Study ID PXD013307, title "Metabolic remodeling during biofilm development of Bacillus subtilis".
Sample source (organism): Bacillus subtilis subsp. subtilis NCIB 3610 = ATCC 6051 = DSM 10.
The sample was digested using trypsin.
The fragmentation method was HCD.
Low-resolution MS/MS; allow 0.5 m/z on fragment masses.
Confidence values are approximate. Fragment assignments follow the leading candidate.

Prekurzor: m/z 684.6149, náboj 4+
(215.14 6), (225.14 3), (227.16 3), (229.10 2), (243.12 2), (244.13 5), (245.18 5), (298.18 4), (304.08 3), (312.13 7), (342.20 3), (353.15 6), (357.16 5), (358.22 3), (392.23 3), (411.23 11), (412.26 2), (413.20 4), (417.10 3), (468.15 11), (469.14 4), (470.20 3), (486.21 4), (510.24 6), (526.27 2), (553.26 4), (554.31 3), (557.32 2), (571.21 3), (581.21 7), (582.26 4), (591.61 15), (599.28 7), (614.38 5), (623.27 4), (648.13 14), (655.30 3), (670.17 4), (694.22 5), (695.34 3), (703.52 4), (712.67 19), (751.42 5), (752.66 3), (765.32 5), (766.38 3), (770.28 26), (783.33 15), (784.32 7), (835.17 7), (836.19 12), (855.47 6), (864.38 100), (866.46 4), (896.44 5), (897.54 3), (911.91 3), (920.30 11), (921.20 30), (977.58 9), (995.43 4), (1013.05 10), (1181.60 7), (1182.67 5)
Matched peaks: 312.13 (y2), 411.23 (y3), 510.24 (y4), 623.27 (y5), 751.42 (y6), 866.46 (y7), 1181.60 (y10), 591.61 (y10^2), 770.28 (y13^2), 864.38 (y15^2), 920.30 (y16^2), 243.12 (b2), 486.21 (b4), 599.28 (b5), 783.33 (b7), 896.44 (b8), 225.14 (b2-H2O), 353.15 (b3-H2O), 468.15 (b4-H2O), 215.14 (a2), 648.13 (y11^2 or b12-H2O^2), 712.67 (y12^2 or b13-H2O^2), 412.26 (y3 iso1), 784.32 (b7 iso1), 897.54 (b8 iso1), 1182.67 (y10 iso1)
Candidates: {"ELQDIIAILGMDELGEEDKLVVHR": 0.99}
Molecular formula: C119H199N31O40S; Calculated mass: 2734.4211 Da; Mass error: +3.4 ppm; Share of listed intensity explained: 62%; Bonds covered: 14 of 23; Protein: ATP synthase subunit beta (atpD, P37809); Location: 379-402; Residues whose order the peaks leave open: E1-L2, Q3-D4, I6-A7, G10-M11, D12-L14, G15-E17, H23-R24